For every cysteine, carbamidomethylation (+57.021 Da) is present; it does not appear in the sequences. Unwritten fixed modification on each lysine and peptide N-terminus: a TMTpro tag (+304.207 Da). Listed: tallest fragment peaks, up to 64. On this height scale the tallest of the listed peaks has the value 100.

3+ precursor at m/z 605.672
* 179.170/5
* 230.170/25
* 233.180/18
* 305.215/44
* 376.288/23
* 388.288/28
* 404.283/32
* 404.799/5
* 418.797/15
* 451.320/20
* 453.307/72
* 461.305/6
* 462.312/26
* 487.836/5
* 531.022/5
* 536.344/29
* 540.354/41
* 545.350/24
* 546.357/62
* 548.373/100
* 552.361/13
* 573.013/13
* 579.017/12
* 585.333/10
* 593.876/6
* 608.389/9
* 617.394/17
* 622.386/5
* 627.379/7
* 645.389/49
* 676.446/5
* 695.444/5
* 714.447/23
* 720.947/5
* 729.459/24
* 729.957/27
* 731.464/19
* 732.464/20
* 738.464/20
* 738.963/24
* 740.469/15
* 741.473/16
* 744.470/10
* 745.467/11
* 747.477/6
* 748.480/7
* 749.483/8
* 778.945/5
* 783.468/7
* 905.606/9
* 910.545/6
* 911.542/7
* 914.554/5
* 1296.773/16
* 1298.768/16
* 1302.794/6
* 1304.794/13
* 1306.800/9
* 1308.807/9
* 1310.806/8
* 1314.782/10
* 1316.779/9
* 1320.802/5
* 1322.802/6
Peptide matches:
1) VKS[Phospho]PS[Phospho]PK - 99%
PTMs: phosphorylation on S3 and phosphorylation on S5
Molecular formula: C57[13C]21H136N12[15N]6O25P2
Monoisotopic mass: 1813.9926 Da
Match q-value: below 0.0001
From protein: U2 snRNP-associated SURP motif-containing protein (U2SURP, O15042)
Organism: Homo sapiens
Peak labels: 305.215 intact tag | 376.288 a1 | 404.283 b1 | 418.797 b2++ | 451.320 y1 | 453.307 b3-H3PO4++ | 548.373 y2 | 573.013 precursor-H3PO4+++ | 585.333 b5-H3PO4++ | 617.394 y3-H3PO4 | 714.447 y4-H3PO4 | 905.606 b3-H3PO4

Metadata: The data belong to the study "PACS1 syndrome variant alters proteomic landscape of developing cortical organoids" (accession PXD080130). The specimen is from Homo sapiens. The sample: material: cortical organoids. The peptides result from digestion with trypsin. Which instrument and fragmentation? Orbitrap Fusion Lumos and HCD.